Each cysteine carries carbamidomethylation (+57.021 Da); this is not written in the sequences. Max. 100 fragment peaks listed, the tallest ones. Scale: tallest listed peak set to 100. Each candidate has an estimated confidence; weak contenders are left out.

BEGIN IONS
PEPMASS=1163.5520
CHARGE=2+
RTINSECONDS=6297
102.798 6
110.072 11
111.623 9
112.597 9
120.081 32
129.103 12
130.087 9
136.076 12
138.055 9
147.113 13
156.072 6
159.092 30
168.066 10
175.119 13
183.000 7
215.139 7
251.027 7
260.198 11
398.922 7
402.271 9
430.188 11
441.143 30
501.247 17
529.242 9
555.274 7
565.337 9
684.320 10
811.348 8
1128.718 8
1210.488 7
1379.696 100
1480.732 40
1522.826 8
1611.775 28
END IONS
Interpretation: LGN(deam)GWWMTPESIQEMYAAIK
Certainty: fairly high
Modified residues: deamidation on N3
Molecular formula: C106H156N24O31S2
Theoretical neutral mass: 2325.0810 Da
Share of listed intensity explained: 63%
Bond coverage: 8 of 19
Protein match: Transmembrane prolyl 4-hydroxylase (P4HTM, Q9NXG6)
Residues: 216-235
Taxon: Homo sapiens
Peak annotations:
mz,ion
1379.696,y12
1480.732,y13
159.092,imm W
1611.775,y14
501.247,a5
147.113,y1
129.103,y1-H2O
136.076,imm Y
430.188,int(GWW)
260.198,y2
684.320,int(PESIQE)
565.337,y5
402.271,y4
529.242,b5
130.087,y1-NH3
555.274,int(PESIQ)

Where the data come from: Origin (species): Homo sapiens. Experimental condition: material: kidney tissue; method: LC-MS/MS, Q Exactive HF. The protease here was trypsin. Fragmentation | HCD.